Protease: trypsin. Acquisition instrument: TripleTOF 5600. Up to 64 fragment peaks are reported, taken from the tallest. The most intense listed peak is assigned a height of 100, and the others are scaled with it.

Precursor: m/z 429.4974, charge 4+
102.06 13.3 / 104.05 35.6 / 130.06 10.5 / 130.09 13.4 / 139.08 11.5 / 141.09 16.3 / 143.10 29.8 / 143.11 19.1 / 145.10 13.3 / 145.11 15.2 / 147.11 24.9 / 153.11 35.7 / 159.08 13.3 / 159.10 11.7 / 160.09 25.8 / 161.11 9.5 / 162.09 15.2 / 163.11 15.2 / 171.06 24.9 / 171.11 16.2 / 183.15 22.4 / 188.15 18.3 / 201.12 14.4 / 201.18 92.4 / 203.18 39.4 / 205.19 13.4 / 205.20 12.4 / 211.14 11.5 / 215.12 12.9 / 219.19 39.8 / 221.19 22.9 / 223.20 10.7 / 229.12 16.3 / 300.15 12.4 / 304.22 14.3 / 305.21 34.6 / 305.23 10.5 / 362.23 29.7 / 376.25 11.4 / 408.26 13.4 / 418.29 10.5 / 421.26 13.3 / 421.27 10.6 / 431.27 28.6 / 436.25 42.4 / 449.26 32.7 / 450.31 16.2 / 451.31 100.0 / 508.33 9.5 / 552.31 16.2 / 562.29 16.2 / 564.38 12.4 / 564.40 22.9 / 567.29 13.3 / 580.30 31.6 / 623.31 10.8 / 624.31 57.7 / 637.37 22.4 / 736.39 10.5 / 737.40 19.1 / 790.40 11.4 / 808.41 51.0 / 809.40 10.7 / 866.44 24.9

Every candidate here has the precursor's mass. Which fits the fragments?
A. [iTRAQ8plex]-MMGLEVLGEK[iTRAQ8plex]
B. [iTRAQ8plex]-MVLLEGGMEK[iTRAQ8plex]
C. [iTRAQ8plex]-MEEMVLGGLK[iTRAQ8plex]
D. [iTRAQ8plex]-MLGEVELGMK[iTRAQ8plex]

A, namely [iTRAQ8plex]-MMGLEVLGEK[iTRAQ8plex].

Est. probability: 99%
Peaks accounted for: 104.05 [imm M]; 300.15 [int GLE]; 305.21 [tag ion]; 408.26 [a1]; 436.25 [b1]; 451.31 [y1]; 567.29 [b2]; 624.31 [b3]; 637.37 [y3]; 737.40 [b4]; 866.44 [b5]